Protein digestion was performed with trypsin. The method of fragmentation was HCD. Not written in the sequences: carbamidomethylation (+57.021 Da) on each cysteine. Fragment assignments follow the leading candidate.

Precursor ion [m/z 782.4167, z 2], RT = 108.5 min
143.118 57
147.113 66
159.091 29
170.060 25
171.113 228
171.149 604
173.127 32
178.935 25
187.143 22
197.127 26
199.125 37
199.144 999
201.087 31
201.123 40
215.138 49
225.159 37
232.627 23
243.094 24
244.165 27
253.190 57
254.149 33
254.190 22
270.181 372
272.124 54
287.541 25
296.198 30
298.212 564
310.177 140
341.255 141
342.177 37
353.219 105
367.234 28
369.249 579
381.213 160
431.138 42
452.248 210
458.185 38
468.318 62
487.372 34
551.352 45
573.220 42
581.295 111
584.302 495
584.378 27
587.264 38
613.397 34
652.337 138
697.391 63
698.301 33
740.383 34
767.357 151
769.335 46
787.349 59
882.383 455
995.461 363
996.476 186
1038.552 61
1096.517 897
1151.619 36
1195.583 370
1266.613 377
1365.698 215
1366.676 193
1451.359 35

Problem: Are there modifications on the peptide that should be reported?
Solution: Modifications to report: none.

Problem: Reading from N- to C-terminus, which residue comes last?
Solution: Lysine (K)

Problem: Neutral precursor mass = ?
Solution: Multiplying (m/z − 1.00728) by 2 gives a neutral mass of 1562.819 Da.

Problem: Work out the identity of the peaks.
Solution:
mz,ion
147.113,y1
310.177,y2
381.213,y3
452.248,y4
581.295,y5
652.337,y6
767.357,y7
882.383,y8
995.461,y9
1096.517,y10
1195.583,y11
1266.613,y12
1365.698,y13
199.144,b2
298.212,b3
369.249,b4
468.318,b5
551.352,b6-H2O
171.149,a2
341.255,a4
143.118,internal-VA-CO
171.113,internal-VA
173.127,internal-VT-CO
187.143,internal-TL-CO
197.127,internal-TL-H2O
201.087,internal-AE
201.123,internal-VT
215.138,internal-TL
270.181,internal-VVA
272.124,internal-AEA
431.138,internal-DDAE

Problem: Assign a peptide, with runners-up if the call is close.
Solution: VVVAVTLDDAEAAYK (confidence 0.99)

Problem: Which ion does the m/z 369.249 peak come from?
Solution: Peak m/z 369.249 -> b4: the first 4 residues (VVVA), charge 1+.

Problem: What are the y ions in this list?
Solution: y1, y2, y3, y4, y5, y6, y7, y8, y9, y10, y11, y12 and y13.